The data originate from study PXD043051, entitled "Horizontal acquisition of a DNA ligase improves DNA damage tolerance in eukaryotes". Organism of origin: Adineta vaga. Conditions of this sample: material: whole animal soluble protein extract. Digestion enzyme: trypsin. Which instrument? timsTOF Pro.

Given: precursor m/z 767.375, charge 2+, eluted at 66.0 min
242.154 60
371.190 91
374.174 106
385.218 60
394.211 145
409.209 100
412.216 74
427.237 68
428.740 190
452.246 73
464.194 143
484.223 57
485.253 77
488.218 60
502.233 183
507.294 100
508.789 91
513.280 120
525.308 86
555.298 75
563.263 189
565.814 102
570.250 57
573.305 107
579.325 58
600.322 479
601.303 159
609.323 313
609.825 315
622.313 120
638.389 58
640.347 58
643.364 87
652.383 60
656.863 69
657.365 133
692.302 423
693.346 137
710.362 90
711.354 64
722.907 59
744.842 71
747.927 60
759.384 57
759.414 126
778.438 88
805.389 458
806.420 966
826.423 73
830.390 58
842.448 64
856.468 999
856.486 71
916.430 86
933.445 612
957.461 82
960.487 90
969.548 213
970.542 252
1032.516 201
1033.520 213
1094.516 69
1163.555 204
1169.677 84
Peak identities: 464.194 is y3 +EC(cam)R, 563.263 is y4 +V, 692.302 is y5 +E, 805.389 is y6 +L, 933.445 is y7 +Q, 1032.516 is y8 +V, 1163.555 is y9 +M, 242.154 is b3 +GAL, 371.190 is b4 +E, 502.233 is b5 +M, 601.303 is b6 +V, 842.448 is b8 +QL, 916.430 is y7-NH3, 484.223 is b5-H2O, 711.354 is b7-H2O, 573.305 is a6, 374.174 is int. LEM, 488.218 is int. EMVQ, 1033.520 is y8 isotope
Top hit: GALEMVQLEVEC(cam)R - 99%
Formula: C63H108N18O22S2
Monoisotopic mass: 1532.7327 Da
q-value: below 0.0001